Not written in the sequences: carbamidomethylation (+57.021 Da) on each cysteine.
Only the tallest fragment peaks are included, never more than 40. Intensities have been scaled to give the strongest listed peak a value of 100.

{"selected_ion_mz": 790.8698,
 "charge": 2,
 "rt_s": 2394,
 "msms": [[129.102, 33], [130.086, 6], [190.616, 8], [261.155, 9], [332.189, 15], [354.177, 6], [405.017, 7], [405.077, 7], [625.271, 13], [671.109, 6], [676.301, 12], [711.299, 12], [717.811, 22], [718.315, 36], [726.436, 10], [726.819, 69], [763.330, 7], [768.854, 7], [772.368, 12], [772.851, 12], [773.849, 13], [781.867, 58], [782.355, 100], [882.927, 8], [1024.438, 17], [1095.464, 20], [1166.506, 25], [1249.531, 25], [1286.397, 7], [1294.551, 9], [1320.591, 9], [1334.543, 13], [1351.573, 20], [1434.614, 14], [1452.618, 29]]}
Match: KTGQAAGFSYTDANK plus a sodium ion in place of a proton (+21.982 Da), site not determined (0.90)
Protein match: Cytochrome c, somatic (Cycs, P62897)
Residues: 40-54
Peak annotations: 129.102: y1-H2O; 130.086: y1-NH3; 261.155: y2; 332.189: y3; 625.271: b12++; 676.301: y13++; 717.811: b14++; 718.315: y14-NH3++; 726.819: y14++; 781.867: prec-H2O++; 782.355: prec-NH3++; 1024.438: y9; 1095.464: y10; 1166.506: y11; 1249.531: b12; 1294.551: y12; 1320.591: b13; 1334.543: y13-NH3; 1351.573: y13; 1434.614: b14; 1452.618: y14

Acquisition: Sample details: strain: C57BL/6J; material: feces; treatment: 20% casein protein diet. Proteins were digested with trypsin. Acquisition details: instrument Q Exactive HF, fragmentation HCD.